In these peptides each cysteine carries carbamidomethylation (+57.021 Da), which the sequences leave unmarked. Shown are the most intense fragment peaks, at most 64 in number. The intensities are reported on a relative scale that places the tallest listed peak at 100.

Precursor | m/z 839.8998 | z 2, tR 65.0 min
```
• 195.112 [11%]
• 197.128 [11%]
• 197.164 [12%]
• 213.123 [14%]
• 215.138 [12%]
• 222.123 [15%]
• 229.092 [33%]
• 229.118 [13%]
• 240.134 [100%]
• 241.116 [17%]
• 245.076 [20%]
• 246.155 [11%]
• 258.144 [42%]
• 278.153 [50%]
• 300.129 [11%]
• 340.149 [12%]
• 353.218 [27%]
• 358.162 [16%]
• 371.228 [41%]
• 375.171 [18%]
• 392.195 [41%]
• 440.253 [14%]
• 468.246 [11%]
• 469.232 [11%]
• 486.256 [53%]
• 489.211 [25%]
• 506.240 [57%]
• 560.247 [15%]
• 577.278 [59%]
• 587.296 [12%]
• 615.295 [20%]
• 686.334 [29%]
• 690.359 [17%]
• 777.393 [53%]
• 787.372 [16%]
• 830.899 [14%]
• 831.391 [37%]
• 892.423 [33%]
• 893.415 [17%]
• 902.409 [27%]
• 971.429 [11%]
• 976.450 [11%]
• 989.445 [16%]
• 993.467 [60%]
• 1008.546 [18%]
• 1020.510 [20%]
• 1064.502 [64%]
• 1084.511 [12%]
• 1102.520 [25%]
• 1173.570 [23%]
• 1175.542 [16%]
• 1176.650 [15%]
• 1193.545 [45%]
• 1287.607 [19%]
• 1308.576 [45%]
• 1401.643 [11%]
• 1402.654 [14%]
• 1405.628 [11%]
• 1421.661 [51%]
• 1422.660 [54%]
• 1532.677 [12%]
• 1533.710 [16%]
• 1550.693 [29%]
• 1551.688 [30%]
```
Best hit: KELDEATDSLANNMK - confident, 99%
Molecular formula: C68H115N19O28S
Matched intensity: 87%
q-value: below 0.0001
Protein match: Lipoprotein (SPO3498a, V5UYY2)
Location: 149-163
Protein's organism: Ruegeria pomeroyi
Neutral mass: 1677.785 Da
Residues whose order the peaks leave open: none
Peaks accounted for:
```
• 195.112 [11%] [unassigned]
• 197.128 [11%] [unassigned]
• 197.164 [12%] [unassigned]
• 213.123 [14%] [unassigned]
• 215.138 [12%] [unassigned]
• 222.123 [15%] [unassigned]
• 229.092 [33%] [int(NN)]
• 229.118 [13%] [int(LD)]
• 240.134 [100%] [b_2-H2O]
• 241.116 [17%] [b_2-NH3]
• 245.076 [20%] [int(DE)]
• 246.155 [11%] [unassigned]
• 258.144 [42%] [b_2]
• 278.153 [50%] [y_2]
• 300.129 [11%] [int(ANN)]
• 340.149 [12%] [int(ELD-H2O)]
• 353.218 [27%] [b_3-H2O]
• 358.162 [16%] [int(ELD)]
• 371.228 [41%] [b_3]
• 375.171 [18%] [y_3-NH3]
• 392.195 [41%] [y_3]
• 440.253 [14%] [unassigned]
• 468.246 [11%] [b_4-H2O]
• 469.232 [11%] [b_4-NH3]
• 486.256 [53%] [b_4]
• 489.211 [25%] [y_4-NH3]
• 506.240 [57%] [y_4]
• 560.247 [15%] [y_5-NH3]
• 577.278 [59%] [y_5]
• 587.296 [12%] [unassigned]
• 615.295 [20%] [b_5]
• 686.334 [29%] [b_6]
• 690.359 [17%] [y_6]
• 777.393 [53%] [y_7]
• 787.372 [16%] [b_7]
• 830.899 [14%] [precursor-H2O 2+]
• 831.391 [37%] [precursor-NH3 2+]
• 892.423 [33%] [y_8]
• 893.415 [17%] [unassigned]
• 902.409 [27%] [b_8]
• 971.429 [11%] [b_9-H2O]
• 976.450 [11%] [y_9-NH3]
• 989.445 [16%] [b_9]
• 993.467 [60%] [y_9]
• 1008.546 [18%] [unassigned]
• 1020.510 [20%] [unassigned]
• 1064.502 [64%] [y_10]
• 1084.511 [12%] [b_10-H2O]
• 1102.520 [25%] [b_10]
• 1173.570 [23%] [b_11]
• 1175.542 [16%] [y_11-H2O]
• 1176.650 [15%] [unassigned]
• 1193.545 [45%] [y_11]
• 1287.607 [19%] [b_12]
• 1308.576 [45%] [y_12]
• 1401.643 [11%] [b_13]
• 1402.654 [14%] [b_13 13C]
• 1405.628 [11%] [unassigned]
• 1421.661 [51%] [y_13]
• 1422.660 [54%] [y_13 13C]
• 1532.677 [12%] [b_14]
• 1533.710 [16%] [unassigned]
• 1550.693 [29%] [y_14]
• 1551.688 [30%] [y_14 13C]
```

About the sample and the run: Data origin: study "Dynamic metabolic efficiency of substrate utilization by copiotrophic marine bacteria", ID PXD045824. Species in the dataset: Alteromonas macleodii and Ruegeria pomeroyi DSS-3. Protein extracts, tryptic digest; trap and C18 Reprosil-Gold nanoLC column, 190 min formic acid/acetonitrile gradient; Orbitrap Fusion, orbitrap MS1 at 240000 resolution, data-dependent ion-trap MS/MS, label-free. Conditions of this sample: strain: DSS-3; material: cells; medium: acetate. The proteins underwent trypsin digestion. MS used: Orbitrap Fusion.